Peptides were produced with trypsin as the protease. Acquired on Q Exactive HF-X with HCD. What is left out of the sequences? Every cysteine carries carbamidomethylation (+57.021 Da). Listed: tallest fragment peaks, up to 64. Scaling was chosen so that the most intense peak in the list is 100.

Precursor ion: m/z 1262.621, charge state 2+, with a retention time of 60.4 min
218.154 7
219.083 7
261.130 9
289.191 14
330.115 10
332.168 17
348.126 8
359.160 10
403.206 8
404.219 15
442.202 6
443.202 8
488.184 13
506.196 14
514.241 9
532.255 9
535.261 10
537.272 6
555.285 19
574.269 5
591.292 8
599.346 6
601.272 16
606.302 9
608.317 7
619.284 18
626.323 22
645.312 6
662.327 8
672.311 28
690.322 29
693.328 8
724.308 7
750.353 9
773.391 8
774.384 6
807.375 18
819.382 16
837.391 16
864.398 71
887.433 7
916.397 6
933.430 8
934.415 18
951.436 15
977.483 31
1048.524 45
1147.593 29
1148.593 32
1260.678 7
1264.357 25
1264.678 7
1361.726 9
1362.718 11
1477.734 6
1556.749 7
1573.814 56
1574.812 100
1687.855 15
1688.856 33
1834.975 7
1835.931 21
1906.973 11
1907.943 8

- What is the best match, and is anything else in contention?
  GTEAM[Oxidation]LAFNPDTIVALGGGSAMDAAK
Certainty: 99%

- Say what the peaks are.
  1574.812 -> y17 isotope, 864.398 -> y10, 1573.814 -> y17, 1048.524 -> y12, 1148.593 -> y13 isotope, 977.483 -> y11, 690.322 -> b7, 1147.593 -> y13, 672.311 -> b7-H2O, 626.323 -> b7-CH4SO, 555.285 -> b6-CH4SO, 807.375 -> y9, 619.284 -> b6, 934.415 -> b9-NH3, 332.168 -> int AM[Oxidation]L, 837.391 -> b8, 601.272 -> b6-H2O, 819.382 -> b8-H2O, 404.219 -> y4, 1687.855 -> y18, 951.436 -> b9, 289.191 -> y3, 506.196 -> b5, 488.184 -> b5-H2O, 1362.718 -> y15 isotope, 330.115 -> int EAM[Oxidation]-H2O, 535.261 -> y5, 359.160 -> b4, 1361.726 -> y15, 606.302 -> y6, 750.353 -> y8, 261.130 -> int M[Oxidation]L, 348.126 -> int EAM[Oxidation], 933.430 -> b9-H2O, 662.327 -> a7, 591.292 -> a6, 773.391 -> b8-CH4SO, 403.206 -> int AM[Oxidation]LA, 693.328 -> y7, 1260.678 -> y14, 219.083 -> int AM[Oxidation], 887.433 -> b9-CH4SO, 218.154 -> y2, 442.202 -> b5-CH4SO

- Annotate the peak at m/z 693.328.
  Ion y7 is the peak at m/z 693.328: the last 7 residues (SAMDAAK), charge 1+.

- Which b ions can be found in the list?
  b4, b5, b6, b7, b8 and b9.

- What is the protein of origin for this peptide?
  Aldehyde-alcohol dehydrogenase (adhE, A0AAW9JXB7, Carnobacterium maltaromaticum), residues 538 to 563.